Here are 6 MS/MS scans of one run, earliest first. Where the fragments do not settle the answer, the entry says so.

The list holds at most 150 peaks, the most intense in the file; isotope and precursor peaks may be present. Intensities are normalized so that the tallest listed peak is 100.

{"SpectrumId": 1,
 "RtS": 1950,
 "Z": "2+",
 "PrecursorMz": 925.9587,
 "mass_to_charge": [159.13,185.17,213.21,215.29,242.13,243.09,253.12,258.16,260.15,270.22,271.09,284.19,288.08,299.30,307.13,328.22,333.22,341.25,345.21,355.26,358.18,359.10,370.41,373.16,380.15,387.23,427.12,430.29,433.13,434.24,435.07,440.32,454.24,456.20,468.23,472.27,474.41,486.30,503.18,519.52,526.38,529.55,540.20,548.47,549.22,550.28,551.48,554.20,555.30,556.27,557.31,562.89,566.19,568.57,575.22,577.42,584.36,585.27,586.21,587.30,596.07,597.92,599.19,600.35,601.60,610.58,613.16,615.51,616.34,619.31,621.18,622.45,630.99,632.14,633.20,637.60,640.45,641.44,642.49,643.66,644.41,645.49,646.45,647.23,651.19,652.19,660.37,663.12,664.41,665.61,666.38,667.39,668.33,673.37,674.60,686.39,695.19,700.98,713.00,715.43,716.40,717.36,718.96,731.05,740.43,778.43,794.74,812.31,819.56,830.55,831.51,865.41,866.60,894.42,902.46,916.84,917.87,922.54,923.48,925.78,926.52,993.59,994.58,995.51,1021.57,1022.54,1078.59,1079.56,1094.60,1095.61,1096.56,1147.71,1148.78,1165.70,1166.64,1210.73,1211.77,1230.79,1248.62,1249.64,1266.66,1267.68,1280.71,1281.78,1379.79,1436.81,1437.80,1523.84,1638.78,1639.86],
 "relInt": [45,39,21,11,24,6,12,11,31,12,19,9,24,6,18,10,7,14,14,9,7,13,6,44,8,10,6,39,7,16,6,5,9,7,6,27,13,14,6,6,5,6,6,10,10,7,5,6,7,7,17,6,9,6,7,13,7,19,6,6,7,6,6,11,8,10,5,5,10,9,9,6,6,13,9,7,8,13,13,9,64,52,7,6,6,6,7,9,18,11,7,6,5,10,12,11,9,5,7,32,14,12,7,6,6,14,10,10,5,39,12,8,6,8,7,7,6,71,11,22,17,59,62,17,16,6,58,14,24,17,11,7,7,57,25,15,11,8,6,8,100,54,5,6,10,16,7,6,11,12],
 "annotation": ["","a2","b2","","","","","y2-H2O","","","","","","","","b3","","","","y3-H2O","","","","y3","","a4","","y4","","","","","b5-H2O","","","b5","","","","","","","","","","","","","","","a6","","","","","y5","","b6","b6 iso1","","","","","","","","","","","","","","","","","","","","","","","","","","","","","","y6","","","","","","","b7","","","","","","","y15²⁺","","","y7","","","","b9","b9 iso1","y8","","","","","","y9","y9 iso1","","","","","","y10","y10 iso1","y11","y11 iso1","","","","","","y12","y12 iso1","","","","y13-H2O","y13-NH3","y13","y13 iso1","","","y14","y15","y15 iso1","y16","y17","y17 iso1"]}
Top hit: LVN(deam)SGITSGVGSNSFGPEK (99%)
Monoisotopic mass: 1849.9058 Da
Protein match: S-layer domain protein (Ccel_2393, B8I5J0)
Residues: 48-66

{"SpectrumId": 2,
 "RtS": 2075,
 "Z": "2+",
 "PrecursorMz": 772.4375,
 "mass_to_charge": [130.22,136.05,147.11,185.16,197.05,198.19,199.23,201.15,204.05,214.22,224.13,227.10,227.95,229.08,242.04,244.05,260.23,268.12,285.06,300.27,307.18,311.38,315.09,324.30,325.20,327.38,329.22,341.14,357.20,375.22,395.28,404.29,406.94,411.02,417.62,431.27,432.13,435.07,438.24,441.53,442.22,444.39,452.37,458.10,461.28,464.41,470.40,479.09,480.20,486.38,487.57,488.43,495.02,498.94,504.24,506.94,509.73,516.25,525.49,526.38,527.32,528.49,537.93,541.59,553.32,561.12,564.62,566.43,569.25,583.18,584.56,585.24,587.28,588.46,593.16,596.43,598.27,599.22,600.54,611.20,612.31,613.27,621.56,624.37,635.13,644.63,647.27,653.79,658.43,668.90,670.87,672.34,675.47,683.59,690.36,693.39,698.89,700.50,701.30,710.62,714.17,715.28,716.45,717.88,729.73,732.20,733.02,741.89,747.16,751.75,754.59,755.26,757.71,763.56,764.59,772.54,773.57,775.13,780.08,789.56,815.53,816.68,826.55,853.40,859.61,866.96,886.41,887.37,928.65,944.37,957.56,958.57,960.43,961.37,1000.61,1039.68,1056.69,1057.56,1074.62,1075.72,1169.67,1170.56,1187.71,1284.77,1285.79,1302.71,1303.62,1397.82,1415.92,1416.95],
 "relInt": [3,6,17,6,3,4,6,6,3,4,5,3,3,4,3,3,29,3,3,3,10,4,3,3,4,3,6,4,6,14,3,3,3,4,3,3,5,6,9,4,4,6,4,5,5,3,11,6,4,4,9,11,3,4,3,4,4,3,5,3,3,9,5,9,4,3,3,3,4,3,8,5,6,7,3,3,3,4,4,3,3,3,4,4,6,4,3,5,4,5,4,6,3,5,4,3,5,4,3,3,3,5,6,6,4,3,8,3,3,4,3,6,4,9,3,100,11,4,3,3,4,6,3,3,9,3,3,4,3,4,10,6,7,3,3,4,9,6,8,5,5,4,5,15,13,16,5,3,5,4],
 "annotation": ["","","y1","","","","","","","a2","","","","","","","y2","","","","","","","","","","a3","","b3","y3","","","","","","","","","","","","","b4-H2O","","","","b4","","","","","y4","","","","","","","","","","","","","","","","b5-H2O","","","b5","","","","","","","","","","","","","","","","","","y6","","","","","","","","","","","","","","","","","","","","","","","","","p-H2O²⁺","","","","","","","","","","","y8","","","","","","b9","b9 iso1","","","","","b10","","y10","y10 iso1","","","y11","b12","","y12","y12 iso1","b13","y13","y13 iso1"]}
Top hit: KIDINTSNAVIDIK (99%)
Monoisotopic mass: 1542.8617 Da
Protein match: Uncharacterized protein (Ccel_0254, B8I561)
Residues: 272-285

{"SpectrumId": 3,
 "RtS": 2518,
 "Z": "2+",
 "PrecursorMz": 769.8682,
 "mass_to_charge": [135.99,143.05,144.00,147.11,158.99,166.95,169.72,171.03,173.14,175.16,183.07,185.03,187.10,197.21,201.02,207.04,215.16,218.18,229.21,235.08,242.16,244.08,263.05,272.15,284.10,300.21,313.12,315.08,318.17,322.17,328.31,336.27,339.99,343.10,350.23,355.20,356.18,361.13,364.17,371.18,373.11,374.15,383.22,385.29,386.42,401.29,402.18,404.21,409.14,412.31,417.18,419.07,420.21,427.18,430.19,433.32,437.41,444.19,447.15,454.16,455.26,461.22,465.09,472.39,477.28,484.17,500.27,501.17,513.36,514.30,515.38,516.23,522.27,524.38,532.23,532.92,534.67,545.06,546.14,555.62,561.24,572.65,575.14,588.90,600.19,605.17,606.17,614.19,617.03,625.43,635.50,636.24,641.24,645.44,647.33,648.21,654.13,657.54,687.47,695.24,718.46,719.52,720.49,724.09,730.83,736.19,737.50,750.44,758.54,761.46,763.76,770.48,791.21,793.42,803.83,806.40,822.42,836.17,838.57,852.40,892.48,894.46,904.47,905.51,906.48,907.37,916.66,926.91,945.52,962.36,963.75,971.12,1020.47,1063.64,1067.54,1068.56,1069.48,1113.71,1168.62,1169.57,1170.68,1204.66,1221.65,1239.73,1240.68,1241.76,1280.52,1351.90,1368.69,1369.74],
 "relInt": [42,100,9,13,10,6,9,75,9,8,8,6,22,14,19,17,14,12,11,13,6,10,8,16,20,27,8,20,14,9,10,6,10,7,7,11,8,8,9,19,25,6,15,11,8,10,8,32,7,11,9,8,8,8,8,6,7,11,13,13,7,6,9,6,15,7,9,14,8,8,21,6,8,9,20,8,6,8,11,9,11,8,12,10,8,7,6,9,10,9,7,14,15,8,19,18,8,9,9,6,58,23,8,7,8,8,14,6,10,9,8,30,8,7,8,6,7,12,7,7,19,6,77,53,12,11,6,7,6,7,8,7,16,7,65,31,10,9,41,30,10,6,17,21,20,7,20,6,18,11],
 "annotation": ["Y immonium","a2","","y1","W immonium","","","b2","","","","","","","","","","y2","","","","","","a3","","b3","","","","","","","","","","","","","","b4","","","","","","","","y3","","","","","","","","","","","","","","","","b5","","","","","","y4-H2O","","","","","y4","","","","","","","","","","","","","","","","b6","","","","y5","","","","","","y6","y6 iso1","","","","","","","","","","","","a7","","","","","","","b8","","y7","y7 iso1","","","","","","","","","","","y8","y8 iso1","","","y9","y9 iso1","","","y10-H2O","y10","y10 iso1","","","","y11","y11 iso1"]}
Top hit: AVQ(deam)ATYWADQWAK (99%)
Monoisotopic mass: 1537.7201 Da
Protein match: Endoglucanase F (celCCF, P37698)
Residues: 264-276

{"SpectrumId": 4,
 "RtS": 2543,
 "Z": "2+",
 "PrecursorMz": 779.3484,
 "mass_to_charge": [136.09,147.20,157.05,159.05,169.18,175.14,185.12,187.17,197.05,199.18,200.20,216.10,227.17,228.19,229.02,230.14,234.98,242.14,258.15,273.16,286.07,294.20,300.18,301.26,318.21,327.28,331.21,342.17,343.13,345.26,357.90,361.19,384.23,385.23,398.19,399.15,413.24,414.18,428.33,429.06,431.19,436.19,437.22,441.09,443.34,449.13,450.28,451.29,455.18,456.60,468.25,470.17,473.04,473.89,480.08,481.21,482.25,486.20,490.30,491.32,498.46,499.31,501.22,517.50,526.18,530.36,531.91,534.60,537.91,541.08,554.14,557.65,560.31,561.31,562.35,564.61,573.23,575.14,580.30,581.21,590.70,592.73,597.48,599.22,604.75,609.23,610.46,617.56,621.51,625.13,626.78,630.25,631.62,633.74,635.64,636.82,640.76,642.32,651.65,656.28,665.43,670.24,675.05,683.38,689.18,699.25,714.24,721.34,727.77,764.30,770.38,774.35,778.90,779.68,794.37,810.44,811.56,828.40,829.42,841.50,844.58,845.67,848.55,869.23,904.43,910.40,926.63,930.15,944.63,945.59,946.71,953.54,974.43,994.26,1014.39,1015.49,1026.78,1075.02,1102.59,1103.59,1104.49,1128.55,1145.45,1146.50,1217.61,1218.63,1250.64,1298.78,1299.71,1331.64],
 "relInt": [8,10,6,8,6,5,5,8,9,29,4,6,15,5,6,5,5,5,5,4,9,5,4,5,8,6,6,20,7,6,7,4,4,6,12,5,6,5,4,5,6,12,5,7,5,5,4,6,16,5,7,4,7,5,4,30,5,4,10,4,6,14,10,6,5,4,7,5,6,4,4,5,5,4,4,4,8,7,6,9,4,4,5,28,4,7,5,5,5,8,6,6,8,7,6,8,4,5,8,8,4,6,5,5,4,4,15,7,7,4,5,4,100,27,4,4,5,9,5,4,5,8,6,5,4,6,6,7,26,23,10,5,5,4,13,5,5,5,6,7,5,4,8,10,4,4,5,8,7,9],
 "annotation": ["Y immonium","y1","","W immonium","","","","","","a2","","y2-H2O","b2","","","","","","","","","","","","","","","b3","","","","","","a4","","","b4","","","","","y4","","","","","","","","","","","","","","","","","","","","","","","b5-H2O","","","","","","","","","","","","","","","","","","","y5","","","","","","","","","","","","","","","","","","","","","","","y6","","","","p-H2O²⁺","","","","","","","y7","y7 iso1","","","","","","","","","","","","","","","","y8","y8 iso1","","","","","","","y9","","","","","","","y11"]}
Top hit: LLDAMWNN(deam)YSDSK (95%)
Monoisotopic mass: 1556.6817 Da
Protein match: Endoglucanase F (celCCF, P37698)
Residues: 553-565

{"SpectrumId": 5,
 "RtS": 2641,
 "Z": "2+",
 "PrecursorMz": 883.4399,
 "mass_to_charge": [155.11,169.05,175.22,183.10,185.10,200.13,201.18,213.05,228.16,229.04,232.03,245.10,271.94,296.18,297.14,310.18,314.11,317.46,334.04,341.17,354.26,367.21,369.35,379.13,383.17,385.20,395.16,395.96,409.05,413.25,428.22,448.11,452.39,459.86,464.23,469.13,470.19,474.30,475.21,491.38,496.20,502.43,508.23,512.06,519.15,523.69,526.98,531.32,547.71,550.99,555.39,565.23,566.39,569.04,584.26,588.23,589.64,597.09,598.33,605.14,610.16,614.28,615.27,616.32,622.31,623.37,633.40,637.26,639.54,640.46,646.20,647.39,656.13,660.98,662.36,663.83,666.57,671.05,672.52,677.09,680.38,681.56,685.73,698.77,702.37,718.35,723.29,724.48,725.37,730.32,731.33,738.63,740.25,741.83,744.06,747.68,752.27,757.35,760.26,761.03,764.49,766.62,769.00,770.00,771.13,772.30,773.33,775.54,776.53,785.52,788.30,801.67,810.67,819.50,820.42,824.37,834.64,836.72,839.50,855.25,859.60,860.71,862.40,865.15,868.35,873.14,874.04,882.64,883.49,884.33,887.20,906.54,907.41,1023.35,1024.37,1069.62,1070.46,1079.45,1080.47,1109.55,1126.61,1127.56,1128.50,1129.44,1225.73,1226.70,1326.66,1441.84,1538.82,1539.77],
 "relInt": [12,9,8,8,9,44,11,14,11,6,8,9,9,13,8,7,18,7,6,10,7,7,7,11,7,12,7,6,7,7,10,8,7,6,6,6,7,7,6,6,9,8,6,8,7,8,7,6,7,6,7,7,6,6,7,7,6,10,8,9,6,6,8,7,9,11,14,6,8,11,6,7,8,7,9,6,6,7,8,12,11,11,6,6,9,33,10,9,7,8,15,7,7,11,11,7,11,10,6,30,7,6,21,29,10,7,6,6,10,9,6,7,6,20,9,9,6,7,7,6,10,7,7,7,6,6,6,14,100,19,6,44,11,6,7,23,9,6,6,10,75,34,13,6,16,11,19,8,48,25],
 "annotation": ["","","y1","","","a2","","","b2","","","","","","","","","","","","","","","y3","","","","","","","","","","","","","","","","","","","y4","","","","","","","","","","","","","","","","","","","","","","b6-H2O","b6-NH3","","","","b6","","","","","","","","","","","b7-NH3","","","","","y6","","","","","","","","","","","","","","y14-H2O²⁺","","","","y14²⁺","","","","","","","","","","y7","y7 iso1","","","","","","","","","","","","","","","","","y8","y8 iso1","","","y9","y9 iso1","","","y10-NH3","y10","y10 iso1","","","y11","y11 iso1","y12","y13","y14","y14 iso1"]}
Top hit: NIPDTVGYSTPLEFGR (99%)
Monoisotopic mass: 1764.8683 Da
Protein match: 2-isopropylmalate synthase (leuA, B8I1T7)
Residues: 167-182

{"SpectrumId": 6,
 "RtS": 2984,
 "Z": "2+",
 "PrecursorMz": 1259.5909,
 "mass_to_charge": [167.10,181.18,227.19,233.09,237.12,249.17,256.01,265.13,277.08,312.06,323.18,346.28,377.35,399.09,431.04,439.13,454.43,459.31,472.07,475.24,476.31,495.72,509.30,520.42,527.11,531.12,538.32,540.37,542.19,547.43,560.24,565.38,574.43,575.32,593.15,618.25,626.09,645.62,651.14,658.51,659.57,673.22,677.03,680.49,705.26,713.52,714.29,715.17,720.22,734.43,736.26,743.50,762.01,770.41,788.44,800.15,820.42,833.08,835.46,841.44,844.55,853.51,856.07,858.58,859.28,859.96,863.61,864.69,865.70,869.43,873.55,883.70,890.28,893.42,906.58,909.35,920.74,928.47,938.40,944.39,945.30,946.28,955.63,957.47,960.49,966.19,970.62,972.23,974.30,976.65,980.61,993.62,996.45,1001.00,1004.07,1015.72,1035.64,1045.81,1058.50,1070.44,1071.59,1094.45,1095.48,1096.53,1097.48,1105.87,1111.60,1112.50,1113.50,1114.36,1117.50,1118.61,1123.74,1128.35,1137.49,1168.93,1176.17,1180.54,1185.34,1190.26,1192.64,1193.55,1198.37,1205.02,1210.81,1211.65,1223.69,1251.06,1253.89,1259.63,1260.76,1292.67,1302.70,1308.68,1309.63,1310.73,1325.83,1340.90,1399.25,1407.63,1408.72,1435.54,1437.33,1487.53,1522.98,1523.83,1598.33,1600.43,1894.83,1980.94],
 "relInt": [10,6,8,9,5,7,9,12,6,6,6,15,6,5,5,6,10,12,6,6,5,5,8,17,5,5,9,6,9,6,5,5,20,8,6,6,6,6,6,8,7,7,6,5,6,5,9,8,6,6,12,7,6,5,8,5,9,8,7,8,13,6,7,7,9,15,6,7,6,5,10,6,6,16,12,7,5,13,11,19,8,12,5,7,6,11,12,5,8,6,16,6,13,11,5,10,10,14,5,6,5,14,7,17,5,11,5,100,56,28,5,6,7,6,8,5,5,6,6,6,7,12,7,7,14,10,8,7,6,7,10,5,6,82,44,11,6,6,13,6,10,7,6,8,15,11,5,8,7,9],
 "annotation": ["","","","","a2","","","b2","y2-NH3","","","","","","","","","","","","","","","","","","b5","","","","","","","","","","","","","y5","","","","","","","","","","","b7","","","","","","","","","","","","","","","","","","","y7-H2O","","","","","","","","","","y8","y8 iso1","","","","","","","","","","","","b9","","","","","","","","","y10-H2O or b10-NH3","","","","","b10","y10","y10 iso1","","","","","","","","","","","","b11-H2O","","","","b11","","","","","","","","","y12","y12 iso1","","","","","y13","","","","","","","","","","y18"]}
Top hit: YTGSEPTFIDVPVPAGNN(deam)SYNFK (50%); else YTGSEPTFIDVPVPAGN(deam)NSYNFK (25%); else YTGSEPTFIDVPVPAGNNSYN(deam)FK (20%)
Localization is not certain.
Protein match: Uncharacterized protein (Ccel_3461, B8I286)
Residues: 348-370

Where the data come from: A four-species synthetic wetland community (cellulolytic fermenter, sulfate reducer, hydrogenotrophic and acetoclastic methanogens) was grown on cellulose for 7 days, with or without daily sulfate addition, to study cross-feeding and the response to sulfate intrusion. Conditions of this sample: organism: Ruminiclostridium cellulolyticum + Desulfovibrio vulgaris + Methanospirillum hungatei + Methanosaeta concilii; strain: H10 + Hildenborough + JF-1 + GP6; material: cells (quad-culture cell pellet); medium: modified VM medium with 10 g/L cellulose. The digesting enzyme was trypsin. Mass spectrometer LTQ Orbitrap Elite, fragmentation HCD. Expect fragment mass errors of up to 0.5 m/z.